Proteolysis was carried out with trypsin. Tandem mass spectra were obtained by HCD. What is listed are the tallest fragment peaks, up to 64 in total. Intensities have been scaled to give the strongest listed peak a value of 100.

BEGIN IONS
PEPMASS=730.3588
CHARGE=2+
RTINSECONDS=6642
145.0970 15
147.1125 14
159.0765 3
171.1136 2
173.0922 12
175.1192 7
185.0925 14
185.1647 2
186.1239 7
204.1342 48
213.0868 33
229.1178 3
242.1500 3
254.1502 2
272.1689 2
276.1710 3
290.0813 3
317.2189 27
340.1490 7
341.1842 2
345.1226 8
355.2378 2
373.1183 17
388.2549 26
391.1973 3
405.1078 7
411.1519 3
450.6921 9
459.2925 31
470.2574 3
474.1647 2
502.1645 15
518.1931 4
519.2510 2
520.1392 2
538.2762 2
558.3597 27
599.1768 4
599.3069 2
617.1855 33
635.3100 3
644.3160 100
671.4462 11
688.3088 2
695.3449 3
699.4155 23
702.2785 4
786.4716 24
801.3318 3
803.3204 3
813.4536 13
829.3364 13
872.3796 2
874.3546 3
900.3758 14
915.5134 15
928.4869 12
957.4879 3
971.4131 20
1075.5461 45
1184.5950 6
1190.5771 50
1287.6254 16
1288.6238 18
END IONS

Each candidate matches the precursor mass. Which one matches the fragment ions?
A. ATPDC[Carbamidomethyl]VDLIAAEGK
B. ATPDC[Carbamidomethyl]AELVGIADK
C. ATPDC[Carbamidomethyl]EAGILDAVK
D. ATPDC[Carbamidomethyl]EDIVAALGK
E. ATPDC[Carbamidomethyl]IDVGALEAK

The answer is D. Matched b and y fragment ions: 10 for A, 8 for B, 10 for C, 15 for D and 9 for E.

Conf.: 0.99
Peak identities:
m/z 145.0970: a2
m/z 147.1125: y1
m/z 171.1136: internal VA
m/z 173.0922: b2
m/z 185.0925: internal PD-28
m/z 186.1239: y2-18
m/z 204.1342: y2
m/z 213.0868: internal PD
m/z 229.1178: internal DI
m/z 242.1500: a3
m/z 290.0813: internal C[Carbamidomethyl]E
m/z 317.2189: y3
m/z 373.1183: internal PDC[Carbamidomethyl]
m/z 388.2549: y4
m/z 405.1078: internal DC[Carbamidomethyl]E
m/z 459.2925: y5
m/z 474.1647: internal TPDC[Carbamidomethyl]
m/z 518.1931: internal C[Carbamidomethyl]EDI
m/z 538.2762: y10^2
m/z 558.3597: y6
m/z 617.1855: internal PDC[Carbamidomethyl]ED
m/z 635.3100: y12-18^2
m/z 644.3160: y12^2
m/z 671.4462: y7
m/z 786.4716: y8
m/z 915.5134: y9
m/z 1075.5461: y10
m/z 1190.5771: y11
m/z 1287.6254: y12
m/z 1288.6238: y12 iso1